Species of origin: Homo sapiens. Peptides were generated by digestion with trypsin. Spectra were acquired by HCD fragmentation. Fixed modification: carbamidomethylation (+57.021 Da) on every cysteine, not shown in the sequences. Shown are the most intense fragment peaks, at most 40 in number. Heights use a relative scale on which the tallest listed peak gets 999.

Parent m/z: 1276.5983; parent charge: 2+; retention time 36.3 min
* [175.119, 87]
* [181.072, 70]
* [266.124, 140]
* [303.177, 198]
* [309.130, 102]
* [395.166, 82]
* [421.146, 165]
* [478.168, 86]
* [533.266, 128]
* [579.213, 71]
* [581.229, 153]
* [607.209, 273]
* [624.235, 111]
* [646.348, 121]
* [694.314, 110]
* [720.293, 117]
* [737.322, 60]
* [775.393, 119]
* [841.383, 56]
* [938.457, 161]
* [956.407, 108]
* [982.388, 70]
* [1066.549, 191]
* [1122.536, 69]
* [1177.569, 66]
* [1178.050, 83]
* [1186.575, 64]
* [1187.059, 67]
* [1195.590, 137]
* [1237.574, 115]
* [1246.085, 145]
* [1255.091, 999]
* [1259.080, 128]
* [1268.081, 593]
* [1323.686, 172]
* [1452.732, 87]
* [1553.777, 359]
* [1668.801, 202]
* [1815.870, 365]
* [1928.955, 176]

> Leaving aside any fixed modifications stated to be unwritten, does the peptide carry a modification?
Yes. On the peptide: carbamylation on the N-terminus.

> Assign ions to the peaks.
mz,ion
175.119,y1
303.177,y2
533.266,y4
646.348,y5
775.393,y6
938.457,y7
1066.549,y8
1195.590,y9
1323.686,y10
1452.732,y11
1553.777,y12
1668.801,y13
1815.870,y14
1928.955,y15
1122.536,y18++
181.072,b1
309.130,b2
624.235,b5
737.322,b6
1178.050,y19-NH3++
421.146,b3-NH3
478.168,b4-NH3
607.209,b5-NH3
720.293,b6-NH3
982.388,b8-NH3
1268.081,prec-NH3++

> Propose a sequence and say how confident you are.
[+43.0058]-HQEGEIFDTEKEKYEITEQR
Estimated confidence: 0.99